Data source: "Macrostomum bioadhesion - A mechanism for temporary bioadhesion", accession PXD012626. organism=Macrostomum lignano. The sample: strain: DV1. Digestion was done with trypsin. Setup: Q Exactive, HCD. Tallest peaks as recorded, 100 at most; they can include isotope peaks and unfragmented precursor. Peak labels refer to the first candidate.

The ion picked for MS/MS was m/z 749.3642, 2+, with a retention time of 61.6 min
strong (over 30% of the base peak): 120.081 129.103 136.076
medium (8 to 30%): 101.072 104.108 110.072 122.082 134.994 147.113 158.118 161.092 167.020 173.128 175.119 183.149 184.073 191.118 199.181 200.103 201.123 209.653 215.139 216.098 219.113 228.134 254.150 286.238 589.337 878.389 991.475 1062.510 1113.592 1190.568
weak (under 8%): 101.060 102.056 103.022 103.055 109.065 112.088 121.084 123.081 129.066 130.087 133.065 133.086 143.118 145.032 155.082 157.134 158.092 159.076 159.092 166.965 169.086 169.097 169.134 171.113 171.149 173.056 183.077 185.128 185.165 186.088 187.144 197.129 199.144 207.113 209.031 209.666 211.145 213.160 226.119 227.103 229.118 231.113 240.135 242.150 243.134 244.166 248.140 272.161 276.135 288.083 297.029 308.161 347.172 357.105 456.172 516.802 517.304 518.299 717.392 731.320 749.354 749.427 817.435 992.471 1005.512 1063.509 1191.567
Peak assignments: imm F (120.081), imm Q (101.072), b9 (991.475), b8 (878.389), y2 (161.092), b10 (1062.510), b11 (1190.568), imm F M+1 (121.084), int KEFL (518.299), int AQF (347.172), b5-H2O (456.172), b9 M+1 (992.471), b4-H2O (357.105), imm E (102.056), b7 (731.320), y3 (308.161), b3 (288.083), b10 M+1 (1063.509), b11 M+1 (1191.567), b2 (173.056)
Putative peptide: DGDSVKEFLAQFAA, probability 99%
Elemental formula: C67H100N16O23
Calculated mass: 1496.7147 Da
Error: -0.6 ppm
Explained intensity: 28%
Cleavages seen: 8 of 13
Stretches of unproven order: D1-G2, S4-E7